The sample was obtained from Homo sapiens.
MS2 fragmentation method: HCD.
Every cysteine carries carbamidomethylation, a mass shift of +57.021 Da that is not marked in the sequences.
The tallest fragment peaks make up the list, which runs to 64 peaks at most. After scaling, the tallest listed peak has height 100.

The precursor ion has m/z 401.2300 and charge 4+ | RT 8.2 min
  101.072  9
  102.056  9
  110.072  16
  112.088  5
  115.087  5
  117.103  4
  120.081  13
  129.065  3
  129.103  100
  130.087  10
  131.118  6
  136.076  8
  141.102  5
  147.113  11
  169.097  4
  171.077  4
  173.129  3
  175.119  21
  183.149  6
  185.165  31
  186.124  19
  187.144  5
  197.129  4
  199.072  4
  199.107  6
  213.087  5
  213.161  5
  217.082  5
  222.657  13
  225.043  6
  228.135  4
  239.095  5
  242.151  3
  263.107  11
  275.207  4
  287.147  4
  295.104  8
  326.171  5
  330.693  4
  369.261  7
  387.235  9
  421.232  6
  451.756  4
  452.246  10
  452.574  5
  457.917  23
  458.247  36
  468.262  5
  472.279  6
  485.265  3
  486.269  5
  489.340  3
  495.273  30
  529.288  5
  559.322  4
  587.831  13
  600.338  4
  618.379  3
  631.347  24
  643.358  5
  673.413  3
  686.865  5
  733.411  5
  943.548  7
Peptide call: LVQSGKSEISELRR
Confidence in the match: 99%
Mods: none; Theoretical neutral mass: 1600.8897 Da; Share of listed intensity explained: 32%; Bonds covered: 10 of 13; Stretches of unproven order: L1-V2, S10-E11, L12-R13
Matched peaks:
  101.072 Imm-Q
  102.056 Imm-E
  112.088 Imm-R-NH3
  175.119 y1
  185.165 a2
  213.161 b2
  222.657 y3++
  330.693 y5++
  387.235 y6++
  421.232 y11+++
  451.756 y7++
  486.269 y8-H2O++
  495.273 y8++
  559.322 y9++
  587.831 y10++
  631.347 y11++
  643.358 y5-NH3
  686.865 y12-NH3++